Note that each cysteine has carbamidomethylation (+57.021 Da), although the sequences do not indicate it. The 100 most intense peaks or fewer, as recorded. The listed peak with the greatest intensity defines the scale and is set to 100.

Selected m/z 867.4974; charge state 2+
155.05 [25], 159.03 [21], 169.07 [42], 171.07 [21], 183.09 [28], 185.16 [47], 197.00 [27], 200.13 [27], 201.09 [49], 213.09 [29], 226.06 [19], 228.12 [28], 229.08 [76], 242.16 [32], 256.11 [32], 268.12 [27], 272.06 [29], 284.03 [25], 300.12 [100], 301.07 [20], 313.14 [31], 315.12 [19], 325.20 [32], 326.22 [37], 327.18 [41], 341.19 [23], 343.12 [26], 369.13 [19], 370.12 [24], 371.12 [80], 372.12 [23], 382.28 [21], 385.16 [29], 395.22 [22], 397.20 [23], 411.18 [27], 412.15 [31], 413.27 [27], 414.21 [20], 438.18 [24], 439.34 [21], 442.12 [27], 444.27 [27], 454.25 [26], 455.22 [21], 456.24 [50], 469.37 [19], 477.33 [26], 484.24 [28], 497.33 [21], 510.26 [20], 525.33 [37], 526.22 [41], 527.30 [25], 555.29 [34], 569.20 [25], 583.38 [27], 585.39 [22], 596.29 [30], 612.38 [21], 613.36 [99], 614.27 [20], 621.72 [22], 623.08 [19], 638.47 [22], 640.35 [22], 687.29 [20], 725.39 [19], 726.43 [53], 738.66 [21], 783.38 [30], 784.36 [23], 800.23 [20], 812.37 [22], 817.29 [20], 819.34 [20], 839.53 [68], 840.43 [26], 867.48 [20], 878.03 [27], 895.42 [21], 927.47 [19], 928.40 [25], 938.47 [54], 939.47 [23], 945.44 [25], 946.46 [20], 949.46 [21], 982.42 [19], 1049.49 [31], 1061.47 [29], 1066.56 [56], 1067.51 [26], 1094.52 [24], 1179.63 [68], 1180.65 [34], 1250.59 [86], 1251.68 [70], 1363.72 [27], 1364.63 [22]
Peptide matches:
  VEAAIALQVLISNQEK(+8.01): secure, 99%
Monoisotopic mass: 1732.9814 Da
Bond coverage: 14 of 15
Protein match: Importin-7 (IPO7, O95373)
Precursor neutral mass: 1732.980 Da
Annotation: 155.05 y(1), 284.03 y(2), 412.15 y(3), 526.22 y(4), 613.36 y(5), 726.43 y(6), 839.53 y(7), 938.47 y(8), 1066.56 y(9), 1179.63 y(10), 1250.59 y(11), 1363.72 y(12), 229.08 b(2), 300.12 b(3), 371.12 b(4), 484.24 b(5), 555.29 b(6), 895.42 b(9), 596.29 y(5)-NH3, 201.09 a(2), 272.06 a(3), 343.12 a(4), 456.24 a(5), 640.35 a(7), 372.12 b(4) isotope, 614.27 y(5) isotope, 840.43 y(7) isotope, 939.47 y(8) isotope, 1067.51 y(9) isotope, 1180.65 y(10) isotope, 1251.68 y(11) isotope, 1364.63 y(12) isotope

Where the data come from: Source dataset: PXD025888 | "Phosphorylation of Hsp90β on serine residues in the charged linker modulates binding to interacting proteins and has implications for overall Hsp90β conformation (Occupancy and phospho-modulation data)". Sample origin: Homo sapiens. Which instrument? Orbitrap Fusion. MS2 resolution: low (0.5 m/z tolerance).